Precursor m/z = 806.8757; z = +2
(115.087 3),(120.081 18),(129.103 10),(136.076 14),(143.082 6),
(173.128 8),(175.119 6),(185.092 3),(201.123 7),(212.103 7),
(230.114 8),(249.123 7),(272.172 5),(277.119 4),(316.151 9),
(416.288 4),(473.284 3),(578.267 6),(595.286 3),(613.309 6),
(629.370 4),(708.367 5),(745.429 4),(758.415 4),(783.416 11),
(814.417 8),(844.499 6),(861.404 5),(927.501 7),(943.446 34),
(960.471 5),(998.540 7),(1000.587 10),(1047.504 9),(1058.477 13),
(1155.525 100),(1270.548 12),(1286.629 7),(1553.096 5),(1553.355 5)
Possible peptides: {"AASLDPDC[+57.0215]GLYQFR": 0.99}
Mods: carbamidomethylation on C8
Elemental formula: C70H105N19O23S
Calculated monoisotopic mass: 1611.7351 Da
Share of listed intensity explained: 67%
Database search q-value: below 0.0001
Precursor neutral mass: 1611.737 Da
Stretches of unproven order: G9-L10, Y11-F13
Annotation:
m/z 1155.525: y9
m/z 943.446: y7
m/z 120.081: F immonium
m/z 136.076: Y immonium
m/z 1058.477: y8
m/z 1270.548: y10
m/z 783.416: y6
m/z 316.151: int SLD
m/z 173.128: int SL-CO
m/z 230.114: b3
m/z 201.123: int SL
m/z 212.103: b3-H2O
m/z 613.309: y4
m/z 175.119: y1
m/z 143.082: b2
m/z 578.267: y9++
m/z 115.087: a2

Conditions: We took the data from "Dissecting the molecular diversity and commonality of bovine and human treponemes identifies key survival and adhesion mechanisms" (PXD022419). The sample: organism: Treponema phagedenis; material: cell pellet. Digestion was done with trypsin. Data acquired on Q Exactive.